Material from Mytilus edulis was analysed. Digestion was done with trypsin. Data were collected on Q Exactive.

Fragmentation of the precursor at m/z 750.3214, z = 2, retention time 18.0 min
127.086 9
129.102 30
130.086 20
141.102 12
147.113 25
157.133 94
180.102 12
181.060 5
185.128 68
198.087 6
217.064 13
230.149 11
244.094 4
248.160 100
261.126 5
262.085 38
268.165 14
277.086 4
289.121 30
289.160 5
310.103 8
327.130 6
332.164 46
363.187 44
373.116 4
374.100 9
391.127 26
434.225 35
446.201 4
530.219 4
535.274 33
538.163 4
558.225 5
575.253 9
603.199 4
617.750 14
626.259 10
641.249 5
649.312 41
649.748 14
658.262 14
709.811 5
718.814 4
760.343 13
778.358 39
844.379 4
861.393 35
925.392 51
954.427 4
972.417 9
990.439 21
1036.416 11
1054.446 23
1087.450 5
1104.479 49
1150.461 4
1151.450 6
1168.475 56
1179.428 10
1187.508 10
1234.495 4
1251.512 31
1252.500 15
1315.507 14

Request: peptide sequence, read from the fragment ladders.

The 2+ precursor ion, m/z 750.3214, has neutral mass 1498.628 Da.

We read the y series from the C-terminus, starting from water plus a proton (19.018):
y1 147.113: +128.095 = K
y2 248.160: +101.047 = T
y3 363.187: +115.027 = D
y4 434.225: +71.038 = A
y5 535.274: +101.049 = T
y6 649.312: +114.038 = N
y7 778.358: +129.046 = E
y8 925.392: +147.034 = M(+15.99)
y9 1054.446: +129.054 = E
y10 1168.475: +114.029 = N
y11 1315.507: +147.032 = M(+15.99)
Between the last y ion and the whole peptide (MH+): 184.13 = a gap that could be A + L/I

b series read N-terminus first; origin at a proton (1.007):
b2 185.128: +184.121 = a gap that could be A + L/I
b3 332.164: +147.036 = M(+15.99)
b4 446.201: +114.037 = N
b5 575.253: +129.052 = E
b? 1252.500: +677.247 = an unresolved gap
Step from the final b ion to the whole peptide (MH+ - H2O): 229.12 = a gap that could be K + T, or Q + T

Partial sequence: {184.121}M[Oxidation]NEM[Oxidation]ENTADTK.

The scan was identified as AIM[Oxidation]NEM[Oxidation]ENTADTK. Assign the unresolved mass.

AI accounts for the 184.121 gap (calc. 184.121).
The whole peptide comes to 1498.628 Da, against 1498.628 measured.

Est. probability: 99%
Fragment matches:
129.102  y_1-H2O
130.086  y_1-NH3
147.113  y_1
157.133  a_2
185.128  b_2
230.149  y_2-H2O
244.094  internal-NE
248.160  y_2
261.126  internal-IM[Oxidation]
262.085  internal-M[Oxidation]N
268.165  b_3-CH4SO
277.086  internal-EM[Oxidation]
332.164  b_3
363.187  y_3
373.116  internal-M[Oxidation]NE-H2O
391.127  internal-M[Oxidation]NE
434.225  y_4
446.201  b_4
535.274  y_5
538.163  internal-M[Oxidation]NEM[Oxidation]
558.225  b_5-NH3
575.253  b_5
626.259  y_11-CH4SO^2+
649.312  y_6
649.748  y_11-NH3^2+
658.262  y_11^2+
760.343  y_7-H2O
778.358  y_7
861.393  y_8-CH4SO
925.392  y_8
990.439  y_9-CH4SO
1036.416  y_9-H2O
1054.446  y_9
1104.479  y_10-CH4SO
1150.461  y_10-H2O
1151.450  y_10-NH3
1168.475  y_10
1251.512  y_11-CH4SO
1252.500  b_11
1315.507  y_11